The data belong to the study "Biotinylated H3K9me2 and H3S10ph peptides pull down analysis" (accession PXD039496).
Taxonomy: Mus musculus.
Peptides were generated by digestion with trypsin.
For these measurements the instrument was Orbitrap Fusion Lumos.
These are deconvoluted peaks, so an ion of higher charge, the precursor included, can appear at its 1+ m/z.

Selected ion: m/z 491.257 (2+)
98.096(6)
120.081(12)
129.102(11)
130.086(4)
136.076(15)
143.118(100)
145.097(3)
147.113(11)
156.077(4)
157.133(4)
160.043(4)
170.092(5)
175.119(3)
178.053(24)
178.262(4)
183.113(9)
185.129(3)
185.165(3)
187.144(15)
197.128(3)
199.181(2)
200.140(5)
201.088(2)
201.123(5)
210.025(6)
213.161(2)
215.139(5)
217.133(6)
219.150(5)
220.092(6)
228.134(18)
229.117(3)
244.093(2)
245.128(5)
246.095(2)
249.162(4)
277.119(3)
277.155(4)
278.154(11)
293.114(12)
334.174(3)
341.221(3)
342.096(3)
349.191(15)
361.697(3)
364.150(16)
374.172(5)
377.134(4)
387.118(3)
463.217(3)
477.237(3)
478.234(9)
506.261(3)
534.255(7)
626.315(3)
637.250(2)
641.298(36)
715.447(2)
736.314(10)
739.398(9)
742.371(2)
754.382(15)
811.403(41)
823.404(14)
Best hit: (+57.02)-LGIYEAMK, 0.85
Source protein: Desmoplakin (Dsp, E9Q557) | Residues: 2284-2291 | Precursor neutral mass: 980.499 Da
Peak annotations: 143.118 a1 | 811.403 y7 | 641.298 y5 | 228.134 b2 | 364.150 internal YEA | 136.076 imm(Y) | 349.191 y3 | 754.382 y6 | 293.114 internal YE | 147.113 y1 | 129.102 y1-H2O | 278.154 y2 | 478.234 y4 | 200.140 a2 | 249.162 internal IY-CO | 130.086 y1-NH3 | 277.155 internal IY | 341.221 b3 | 463.217 internal GIYE | 477.237 internal IYEA | 334.174 internal GIY | 201.088 internal EA